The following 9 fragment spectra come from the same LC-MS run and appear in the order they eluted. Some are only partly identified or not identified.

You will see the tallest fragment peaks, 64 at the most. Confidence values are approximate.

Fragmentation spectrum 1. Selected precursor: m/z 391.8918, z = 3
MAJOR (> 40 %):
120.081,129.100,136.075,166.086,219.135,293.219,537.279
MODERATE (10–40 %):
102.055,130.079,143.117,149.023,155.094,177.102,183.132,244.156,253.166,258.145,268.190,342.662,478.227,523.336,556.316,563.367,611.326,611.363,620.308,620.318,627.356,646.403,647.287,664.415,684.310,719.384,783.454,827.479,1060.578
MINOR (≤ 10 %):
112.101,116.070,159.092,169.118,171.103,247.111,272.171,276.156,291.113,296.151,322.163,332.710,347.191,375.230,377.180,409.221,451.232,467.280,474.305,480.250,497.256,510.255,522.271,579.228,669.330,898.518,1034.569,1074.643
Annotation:
- imm. E, 102.055
- imm. Y, 136.075
- y2-H2O+, 258.145
- y2+, 276.156
- b6++, 332.710
- y3+, 347.191
- y4+, 510.255
- b5+, 563.367
- b6-H2O+, 646.403
- b6+, 664.415
- b7+, 827.479
- b8+, 898.518
- y9+, 1034.569
Peptide matches:
#1 [+26.0157]-LGRPLTYAEK | 0.35
#2 another sequence or form | 0.65

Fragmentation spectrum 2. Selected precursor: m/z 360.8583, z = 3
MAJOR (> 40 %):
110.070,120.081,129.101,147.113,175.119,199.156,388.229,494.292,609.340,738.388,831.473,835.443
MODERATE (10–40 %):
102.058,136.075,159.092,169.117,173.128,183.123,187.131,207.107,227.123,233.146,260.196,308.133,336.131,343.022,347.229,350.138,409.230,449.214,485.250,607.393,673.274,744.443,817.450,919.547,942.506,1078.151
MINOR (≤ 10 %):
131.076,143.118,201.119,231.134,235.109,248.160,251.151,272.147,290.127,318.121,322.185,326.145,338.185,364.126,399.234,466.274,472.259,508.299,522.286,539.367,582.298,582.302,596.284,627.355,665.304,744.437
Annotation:
- imm. H, 110.070
- imm. F, 120.081
- y1-H2O+, 129.101
- y1+, 147.113
- y2+, 260.196
- a3+, 308.133
- TSH internal, 326.145
- SHL internal, 338.185
- y3+, 347.229
- SHLF internal, 485.250
- y4+, 494.292
- y5+, 607.393
- y6+, 744.443
- y7+, 831.473
Peptide matches:
#1 M[+15.9949]TSHLFSLK selected as M+1 | 0.99

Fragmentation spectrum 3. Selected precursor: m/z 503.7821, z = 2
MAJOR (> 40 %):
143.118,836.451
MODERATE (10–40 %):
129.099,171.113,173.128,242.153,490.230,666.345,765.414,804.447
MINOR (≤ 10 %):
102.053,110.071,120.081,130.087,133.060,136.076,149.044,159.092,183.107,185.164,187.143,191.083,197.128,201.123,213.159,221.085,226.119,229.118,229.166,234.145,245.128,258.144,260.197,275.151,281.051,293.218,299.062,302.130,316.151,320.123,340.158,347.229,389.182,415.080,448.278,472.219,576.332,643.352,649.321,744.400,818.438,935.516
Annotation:
- y1-NH3+, 130.087
- a2+, 143.118
- imm. W, 159.092
- b2+, 171.113
- LS-CO internal, 173.128
- LS internal, 201.123
- y2+, 234.145
- b3+, 242.153
- W[+31.9898]T internal, 320.123
- y3+, 347.229
- AVW[+31.9898] internal, 389.182
- y4+, 448.278
- AVW[+31.9898]T internal, 490.230
- y5-NH3+, 649.321
- y5+, 666.345
- y6+, 765.414
- y7-H2O+, 818.438
- y7+, 836.451
- y8+, 935.516
Peptide matches:
#1 AVAVW[+31.9898]TLSK | 0.90

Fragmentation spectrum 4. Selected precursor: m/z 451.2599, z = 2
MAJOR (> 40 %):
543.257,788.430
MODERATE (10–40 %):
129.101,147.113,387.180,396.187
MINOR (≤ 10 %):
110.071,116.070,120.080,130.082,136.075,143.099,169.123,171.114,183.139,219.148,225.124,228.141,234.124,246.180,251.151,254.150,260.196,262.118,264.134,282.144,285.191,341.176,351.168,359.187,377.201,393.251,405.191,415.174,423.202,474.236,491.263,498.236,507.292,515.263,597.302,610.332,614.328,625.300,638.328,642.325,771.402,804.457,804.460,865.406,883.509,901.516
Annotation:
- imm. F, 120.080
- y1-H2O+, 129.101
- y1+, 147.113
- GL internal, 171.114
- b2+, 225.124
- NF-CO internal, 234.124
- y2+, 246.180
- y4++, 254.150
- NF internal, 262.118
- b3-H2O+, 264.134
- b3+, 282.144
- y3+, 393.251
- Q[-17.0265]GLN internal, 396.187
- b5-H2O+, 491.263
- y4+, 507.292
- b6-H2O+, 638.328
- y7-NH3+, 771.402
- y7+, 788.430
- parent+, 901.516
Peptide matches:
#1 LQ[-17.0265]GLNFVK | 0.75
#2 another sequence or form | 0.25

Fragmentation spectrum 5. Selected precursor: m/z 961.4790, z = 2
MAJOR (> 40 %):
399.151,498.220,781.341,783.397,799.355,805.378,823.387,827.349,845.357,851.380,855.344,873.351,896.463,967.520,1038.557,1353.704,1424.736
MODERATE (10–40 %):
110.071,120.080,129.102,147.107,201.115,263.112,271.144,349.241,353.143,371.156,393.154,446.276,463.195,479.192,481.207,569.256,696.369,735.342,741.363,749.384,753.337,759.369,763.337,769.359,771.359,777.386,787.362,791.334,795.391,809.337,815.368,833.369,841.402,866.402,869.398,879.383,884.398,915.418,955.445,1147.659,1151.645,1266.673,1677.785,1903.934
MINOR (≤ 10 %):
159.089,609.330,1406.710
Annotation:
- a4+, 371.156
- b4+, 399.151
- y4+, 446.276
- b5+, 498.220
- b6+, 569.256
- y5+, 609.330
- y6+, 696.369
- y7+, 783.397
- b9-H2O+, 866.402
- b9+, 884.398
- b10+, 955.445
- y9+, 967.520
- y10+, 1038.557
- y11+, 1151.645
- y12+, 1266.673
- y13+, 1353.704
- y14-H2O+, 1406.710
- y14+, 1424.736
Peptide matches:
#1 S[-18.0106]AEEVASDIAALSSYGTIR | 0.55
#2 SAE[-18.0106]EVASDIAALSSYGTIR | 0.15
#3 SAEE[-18.0106]VASDIAALSSYGTIR | 0.15

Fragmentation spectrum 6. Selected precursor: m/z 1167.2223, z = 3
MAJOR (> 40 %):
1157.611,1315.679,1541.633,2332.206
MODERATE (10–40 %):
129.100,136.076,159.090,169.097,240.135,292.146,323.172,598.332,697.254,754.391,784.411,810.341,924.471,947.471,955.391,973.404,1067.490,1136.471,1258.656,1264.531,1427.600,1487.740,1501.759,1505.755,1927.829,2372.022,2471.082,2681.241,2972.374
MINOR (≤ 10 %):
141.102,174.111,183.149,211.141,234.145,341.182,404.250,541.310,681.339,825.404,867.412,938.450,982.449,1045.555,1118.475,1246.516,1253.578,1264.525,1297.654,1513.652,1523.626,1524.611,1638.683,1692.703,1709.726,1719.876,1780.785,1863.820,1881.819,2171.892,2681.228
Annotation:
- imm. Y, 136.076
- PA-CO internal, 141.102
- imm. W, 159.090
- PA internal, 169.097
- y2+, 234.145
- PAA internal, 240.135
- PAAT internal, 341.182
- y4+, 404.250
- y5+, 541.310
- y6+, 598.332
- b5+, 697.254
- y7+, 784.411
- b6+, 810.341
- y8+, 947.471
- b7-H2O+, 955.391
- b7+, 973.404
- b8+, 1136.471
- y10+, 1157.611
- b9-H2O+, 1246.516
- y11+, 1258.656
- b9+, 1264.525
- y12+, 1315.679
- b10+, 1427.600
- y13-H2O+, 1487.740
- y13+, 1505.755
- b11-H2O+, 1523.626
- b11-NH3+, 1524.611
- b11+, 1541.633
- b12+, 1638.683
- b13-NH3+, 1692.703
- b13+, 1709.726
- y15+, 1719.876
- b15+, 1881.819
Peptide matches:
#1 EEDWHLYYQYNPAATIW[+3.9949]GTPLYWGHAVSK | 0.90

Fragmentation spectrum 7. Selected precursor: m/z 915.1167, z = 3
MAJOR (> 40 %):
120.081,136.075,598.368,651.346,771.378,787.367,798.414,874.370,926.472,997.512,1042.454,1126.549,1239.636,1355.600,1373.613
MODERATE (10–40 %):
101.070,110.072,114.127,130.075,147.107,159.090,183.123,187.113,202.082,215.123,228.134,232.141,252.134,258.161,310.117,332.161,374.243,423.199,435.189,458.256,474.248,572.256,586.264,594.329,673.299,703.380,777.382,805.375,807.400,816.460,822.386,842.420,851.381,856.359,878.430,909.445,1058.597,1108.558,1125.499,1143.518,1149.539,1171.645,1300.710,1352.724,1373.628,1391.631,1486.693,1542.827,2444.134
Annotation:
- imm. Q, 101.070
- imm. H, 110.072
- imm. F, 120.081
- imm. Y, 136.075
- SGG internal, 202.082
- NL internal, 228.134
- b3+, 310.117
- y3+, 374.243
- b4+, 423.199
- b12++, 572.256
- b5+, 586.264
- y5+, 594.329
- y6+, 651.346
- b6+, 673.299
- y7+, 798.414
- b9-H2O+, 856.359
- b9+, 874.370
- b18++, 909.445
- y8+, 926.472
- y9+, 997.512
- b11+, 1042.454
- y10-H2O+, 1108.558
- b12-H2O+, 1125.499
- y10+, 1126.549
- b12+, 1143.518
- y11+, 1239.636
- y12+, 1352.724
- b14-H2O+, 1373.613
- b14+, 1391.631
- b15-H2O+, 1486.693
Peptide matches:
#1 N[+0.9840]GHLYSGGSPATFTLIEAQFGGYNLK | 0.98

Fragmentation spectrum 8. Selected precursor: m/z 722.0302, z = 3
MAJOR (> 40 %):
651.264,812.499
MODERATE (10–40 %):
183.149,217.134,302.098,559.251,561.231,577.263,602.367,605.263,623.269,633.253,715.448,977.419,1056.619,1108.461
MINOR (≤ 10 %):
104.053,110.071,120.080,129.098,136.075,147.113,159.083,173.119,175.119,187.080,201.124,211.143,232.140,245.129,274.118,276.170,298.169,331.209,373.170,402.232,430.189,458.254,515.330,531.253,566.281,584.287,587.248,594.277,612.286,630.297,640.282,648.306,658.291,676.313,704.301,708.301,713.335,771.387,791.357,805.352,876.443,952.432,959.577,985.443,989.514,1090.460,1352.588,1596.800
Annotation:
- imm. M, 104.053
- imm. F, 120.080
- y1+, 175.119
- PI-CO internal, 183.149
- IS internal, 201.124
- PI internal, 211.143
- PF-CO internal, 217.134
- y2+, 232.140
- PF internal, 245.129
- FK internal, 276.170
- b3+, 302.098
- y3+, 331.209
- y5+, 515.330
- y6+, 602.367
- y7+, 715.448
- b7+, 791.357
- y8+, 812.499
- y9+, 959.577
- b9+, 977.419
- y18++, 989.514
- y10+, 1056.619
- b10-H2O+, 1090.460
- b10+, 1108.461
- b12+, 1352.588
Peptide matches:
#1 DADVFKN[+0.9840]GEMPFPISLAVGR | 0.95

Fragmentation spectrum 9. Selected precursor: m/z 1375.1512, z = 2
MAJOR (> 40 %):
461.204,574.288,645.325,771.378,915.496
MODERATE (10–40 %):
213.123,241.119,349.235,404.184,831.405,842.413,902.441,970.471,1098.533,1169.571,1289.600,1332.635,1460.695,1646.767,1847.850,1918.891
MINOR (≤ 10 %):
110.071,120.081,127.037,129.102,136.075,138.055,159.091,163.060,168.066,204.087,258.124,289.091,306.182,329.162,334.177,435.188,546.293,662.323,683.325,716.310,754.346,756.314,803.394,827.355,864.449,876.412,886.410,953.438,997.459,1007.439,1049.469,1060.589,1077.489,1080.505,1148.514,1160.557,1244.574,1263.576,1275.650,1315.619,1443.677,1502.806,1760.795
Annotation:
- imm. Y, 136.075
- imm. W, 159.091
- a2+, 213.123
- b2+, 241.119
- AW internal, 258.124
- AWA internal, 329.162
- YGI internal, 334.177
- b3+, 404.184
- b4+, 461.204
- a5+, 546.293
- b5+, 574.288
- b6+, 645.325
- y6-NH3+, 754.346
- y6+, 771.378
- b7+, 831.405
- y7+, 842.413
- b8+, 902.441
- y8+, 970.471
- y9+, 1098.533
- y10+, 1169.571
- b11+, 1289.600
- y11-NH3+, 1315.619
- y11+, 1332.635
- y12-NH3+, 1443.677
- y12+, 1460.695
- y13+, 1646.767
- y15+, 1847.850
- y16+, 1918.891
Peptide matches:
#1 [+26.0157]-DVYGIAWASNWQYAQQAPTDPWR | 0.90

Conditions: Peptides were produced with trypsin as the protease.